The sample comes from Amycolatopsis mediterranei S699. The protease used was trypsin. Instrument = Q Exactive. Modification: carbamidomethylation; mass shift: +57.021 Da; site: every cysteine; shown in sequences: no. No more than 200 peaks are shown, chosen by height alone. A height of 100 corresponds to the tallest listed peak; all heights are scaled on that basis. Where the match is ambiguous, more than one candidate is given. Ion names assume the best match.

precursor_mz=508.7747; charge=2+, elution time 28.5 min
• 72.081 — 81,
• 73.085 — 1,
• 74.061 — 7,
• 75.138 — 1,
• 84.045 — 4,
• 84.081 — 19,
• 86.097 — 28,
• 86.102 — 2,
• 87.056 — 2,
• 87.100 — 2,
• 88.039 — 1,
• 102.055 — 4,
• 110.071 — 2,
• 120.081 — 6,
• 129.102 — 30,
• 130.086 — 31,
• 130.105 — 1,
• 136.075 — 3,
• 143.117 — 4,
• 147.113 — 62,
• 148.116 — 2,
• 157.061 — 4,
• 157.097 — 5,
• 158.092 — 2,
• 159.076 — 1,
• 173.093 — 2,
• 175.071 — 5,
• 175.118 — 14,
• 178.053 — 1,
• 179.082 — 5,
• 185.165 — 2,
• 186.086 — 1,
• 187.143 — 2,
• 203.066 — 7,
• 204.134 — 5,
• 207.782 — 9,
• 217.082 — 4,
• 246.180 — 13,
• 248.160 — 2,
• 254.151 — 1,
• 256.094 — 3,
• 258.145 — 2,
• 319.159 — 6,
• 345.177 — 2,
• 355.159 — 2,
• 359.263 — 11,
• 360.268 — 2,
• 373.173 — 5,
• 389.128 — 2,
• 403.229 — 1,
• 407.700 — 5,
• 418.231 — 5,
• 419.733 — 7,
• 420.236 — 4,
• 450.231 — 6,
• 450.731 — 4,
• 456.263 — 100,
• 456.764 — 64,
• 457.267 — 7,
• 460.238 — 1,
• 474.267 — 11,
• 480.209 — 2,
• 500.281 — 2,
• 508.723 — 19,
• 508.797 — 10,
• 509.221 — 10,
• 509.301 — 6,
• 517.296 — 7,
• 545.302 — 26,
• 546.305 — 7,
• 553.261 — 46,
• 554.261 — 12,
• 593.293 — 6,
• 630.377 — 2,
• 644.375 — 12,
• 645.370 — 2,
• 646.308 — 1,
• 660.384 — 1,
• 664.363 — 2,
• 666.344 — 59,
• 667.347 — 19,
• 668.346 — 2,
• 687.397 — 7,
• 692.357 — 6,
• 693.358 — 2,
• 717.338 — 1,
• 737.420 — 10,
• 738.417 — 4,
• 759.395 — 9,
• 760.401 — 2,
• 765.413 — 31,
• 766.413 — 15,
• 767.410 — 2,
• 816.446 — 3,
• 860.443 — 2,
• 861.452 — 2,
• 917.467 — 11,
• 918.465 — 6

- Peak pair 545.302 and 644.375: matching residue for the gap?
  The gap equals 99.073 and corresponds to valine (V), which has a residue mass of 99.068.

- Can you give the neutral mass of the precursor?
  A neutral mass of 1015.535 Da follows from (m/z − 1.00728) × 2.

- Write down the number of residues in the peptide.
  Its length is 10 residues.

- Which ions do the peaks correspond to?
  y1 +R	175.12
y3 +VE	403.23
y4 +A	474.27
y5 +A	545.30
y6 +V	644.38
y7 +D	759.40
y8 +T	860.44
y9 +G	917.47
b2 +VG	157.10
b3 +T	258.15
b4 +D	373.17
y1-NH3	158.09
y9-H2O++	450.23
b4-H2O	355.16
a2	129.10
a4	345.18
int GT	159.08
int TD	217.08
imm V	72.08
imm T	74.06
imm E-H2O	84.05
imm D	88.04
imm E	102.06
imm V 13C	73.09
a2 13C	130.11
y9-H2O++ 13C	450.73
y5 13C	546.31
y7 13C	760.40
y8 13C	861.45
y9 13C	918.47

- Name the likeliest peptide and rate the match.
  1. VGTDVAAVER 0.99

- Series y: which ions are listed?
  y1, y3, y4, y5, y6, y7, y8 and y9.

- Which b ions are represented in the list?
  b2, b3 and b4.